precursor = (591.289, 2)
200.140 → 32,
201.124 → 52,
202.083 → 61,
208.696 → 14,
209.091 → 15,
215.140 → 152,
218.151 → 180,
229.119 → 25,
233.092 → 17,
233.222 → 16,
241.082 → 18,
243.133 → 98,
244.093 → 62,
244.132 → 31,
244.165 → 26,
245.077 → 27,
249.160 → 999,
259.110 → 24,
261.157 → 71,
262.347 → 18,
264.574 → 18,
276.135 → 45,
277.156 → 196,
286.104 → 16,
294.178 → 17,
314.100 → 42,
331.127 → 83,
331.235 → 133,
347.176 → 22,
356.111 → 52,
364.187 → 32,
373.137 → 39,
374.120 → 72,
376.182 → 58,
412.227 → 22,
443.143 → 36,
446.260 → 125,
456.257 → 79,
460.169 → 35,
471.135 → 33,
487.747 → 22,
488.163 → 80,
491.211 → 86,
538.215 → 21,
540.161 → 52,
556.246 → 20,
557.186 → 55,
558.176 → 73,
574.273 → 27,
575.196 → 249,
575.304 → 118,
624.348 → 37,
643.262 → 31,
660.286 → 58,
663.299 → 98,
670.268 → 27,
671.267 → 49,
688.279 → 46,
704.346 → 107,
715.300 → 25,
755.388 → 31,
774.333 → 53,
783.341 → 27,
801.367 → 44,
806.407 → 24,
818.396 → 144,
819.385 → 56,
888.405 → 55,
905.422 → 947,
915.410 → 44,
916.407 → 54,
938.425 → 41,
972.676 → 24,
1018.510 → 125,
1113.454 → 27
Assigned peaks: y2 = 218.151 | y3 = 331.235 | y4 = 446.260 | y5 = 575.304 | y6 = 704.346 | y7 = 818.396 | y8 = 905.422 | y9 = 1018.510 | b2 = 277.156 | b3 = 364.187 | y2-H2O = 200.140 | y2-NH3 = 201.124 | y7-NH3 = 801.367 | y8-NH3 = 888.405 | a2 = 249.160 | int(SN) = 202.083 | int(DI) = 229.119 | int(NE) = 244.093 | int(ED) = 245.077 | int(SNE) = 331.127 | int(EED-H2O) = 356.111 | int(NEE) = 373.137 | int(EED) = 374.120 | int(SNEE) = 460.169 | int(NEED) = 488.163
Candidate sequences: {"YLSNEEDIAK": 0.99}
Formula: C51H80N12O20; Theoretical neutral mass: 1180.5612 Da; Backbone bonds with an ion: 8 of 9; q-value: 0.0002; Observed mass: 1180.563 Da; Order taken from the database: A9-K10

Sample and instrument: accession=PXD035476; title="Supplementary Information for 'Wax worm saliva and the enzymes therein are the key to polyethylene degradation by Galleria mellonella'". The biological source of the sample is Galleria mellonella. The enzyme used for digestion was trypsin. The measurements were made on Q Exactive HF.